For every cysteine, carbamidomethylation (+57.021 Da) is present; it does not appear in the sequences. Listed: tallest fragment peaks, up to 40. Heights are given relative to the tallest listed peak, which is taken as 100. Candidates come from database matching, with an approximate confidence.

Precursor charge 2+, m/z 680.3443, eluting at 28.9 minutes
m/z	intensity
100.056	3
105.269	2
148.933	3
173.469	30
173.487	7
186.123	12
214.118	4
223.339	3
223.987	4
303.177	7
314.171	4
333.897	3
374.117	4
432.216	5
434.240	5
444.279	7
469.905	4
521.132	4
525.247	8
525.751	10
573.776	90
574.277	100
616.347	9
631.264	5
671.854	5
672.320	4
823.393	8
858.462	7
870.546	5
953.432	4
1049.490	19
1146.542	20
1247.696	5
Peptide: DEEKEWVPVTK
Posterior probability: 0.90
Mods: none
Protein: Small ribosomal subunit protein uS5 (rps2, B6K6X5)
Location: 25-35
Species: Schizosaccharomyces japonicus
Identified fragments: y7 (858.462), y4 (444.279), b5 (631.264), b3 (374.117)

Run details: Species: Schizosaccharomyces japonicus. Conditions of this sample: material: vegetative cells; genotype: Pab2-TurboID fusion; treatment: bait: Pab2-TurboID proximity labeling; extract: streptavidin enrichment of biotinylated proteins. Proteolysis: trypsin. For these measurements the instrument was Orbitrap Fusion and fragmentation was done by HCD.